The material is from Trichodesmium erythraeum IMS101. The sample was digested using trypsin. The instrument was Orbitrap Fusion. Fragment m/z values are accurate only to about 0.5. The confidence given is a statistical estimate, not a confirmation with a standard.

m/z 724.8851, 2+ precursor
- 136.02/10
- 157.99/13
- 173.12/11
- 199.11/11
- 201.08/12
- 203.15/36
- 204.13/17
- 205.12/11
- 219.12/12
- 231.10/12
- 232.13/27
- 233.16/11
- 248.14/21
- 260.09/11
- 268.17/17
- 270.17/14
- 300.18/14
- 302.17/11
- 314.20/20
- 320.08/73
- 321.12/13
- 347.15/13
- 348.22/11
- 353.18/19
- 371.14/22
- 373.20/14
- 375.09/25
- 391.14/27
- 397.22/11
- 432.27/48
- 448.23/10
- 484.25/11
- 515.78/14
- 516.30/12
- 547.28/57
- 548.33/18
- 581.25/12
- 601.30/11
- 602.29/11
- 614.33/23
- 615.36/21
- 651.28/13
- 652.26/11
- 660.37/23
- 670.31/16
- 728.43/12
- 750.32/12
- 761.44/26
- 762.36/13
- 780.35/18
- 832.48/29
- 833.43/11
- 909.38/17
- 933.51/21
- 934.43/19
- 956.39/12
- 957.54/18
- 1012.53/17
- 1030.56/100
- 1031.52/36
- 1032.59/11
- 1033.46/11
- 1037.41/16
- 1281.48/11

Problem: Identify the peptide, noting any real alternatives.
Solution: {"GDFVPTATIDALTK": "high"}

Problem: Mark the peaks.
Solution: 173.12 b2, 231.10 y2-NH3, 248.14 y2, 302.17 b3-H2O, 320.08 b3, 391.14 a4, 432.27 y4, 515.78 y10²⁺, 516.30 b5, 547.28 y5, 548.33 y5 13C, 660.37 y6, 670.31 b7-H2O, 761.44 y7, 762.36 y7 13C, 832.48 y8, 833.43 y8 13C, 933.51 y9, 1012.53 y10-H2O, 1030.56 y10, 1031.52 y10 13C

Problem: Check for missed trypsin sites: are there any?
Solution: No site was missed.

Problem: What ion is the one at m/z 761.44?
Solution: At m/z 761.44: y7, corresponding to the last 7 residues (TIDALTK), charge 1+.